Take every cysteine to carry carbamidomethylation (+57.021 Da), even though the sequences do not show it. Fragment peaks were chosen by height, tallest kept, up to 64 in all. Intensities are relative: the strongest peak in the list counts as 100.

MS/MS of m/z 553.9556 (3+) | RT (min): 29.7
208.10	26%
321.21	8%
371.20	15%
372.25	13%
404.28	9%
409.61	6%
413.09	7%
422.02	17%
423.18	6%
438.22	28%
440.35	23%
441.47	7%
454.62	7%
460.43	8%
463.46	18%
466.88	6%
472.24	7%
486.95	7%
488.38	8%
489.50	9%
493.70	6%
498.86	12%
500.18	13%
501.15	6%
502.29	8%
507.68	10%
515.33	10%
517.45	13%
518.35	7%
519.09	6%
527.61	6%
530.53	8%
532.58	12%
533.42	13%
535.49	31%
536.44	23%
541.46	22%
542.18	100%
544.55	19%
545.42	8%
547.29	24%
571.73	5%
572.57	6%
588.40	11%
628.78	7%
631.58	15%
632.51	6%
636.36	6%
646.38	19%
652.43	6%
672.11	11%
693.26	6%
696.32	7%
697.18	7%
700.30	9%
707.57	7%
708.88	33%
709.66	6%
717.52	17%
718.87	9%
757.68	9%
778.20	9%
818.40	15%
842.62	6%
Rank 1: NEIRDLTTAEIEQK, probability 0.99
Formula: C69H118N20O27
Precursor mass error: -1.5 ppm
Matched intensity: 25%
Bond coverage: 9 of 13
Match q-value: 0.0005
Termini: one end was not made by the enzyme
Interpreted peaks: {"708.88": "y12^2", "646.38": "y5", "463.46": "b8-18^2", "717.52": "y6", "422.02": "b7^2", "371.20": "b6^2", "818.40": "y7", "517.45": "y4", "498.86": "b9-18^2", "404.28": "y3", "757.68": "b13^2", "460.43": "y8^2", "572.57": "b10^2", "652.43": "y11^2", "842.62": "b7"}

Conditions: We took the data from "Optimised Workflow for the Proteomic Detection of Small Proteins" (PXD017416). The sample originates from Bacillus subtilis subsp. subtilis str. 168. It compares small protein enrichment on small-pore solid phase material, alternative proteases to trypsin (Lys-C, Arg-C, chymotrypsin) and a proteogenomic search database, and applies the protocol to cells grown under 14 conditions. Conditions of this sample: strain: 168 trp+; material: cells (intracellular proteins); extract: Lys-C digest; method: LTQ Orbitrap Elite, CID. Protease for the digest: trypsin. The technique used to fragment the peptides was CID. Fragment m/z values are accurate only to about 0.5.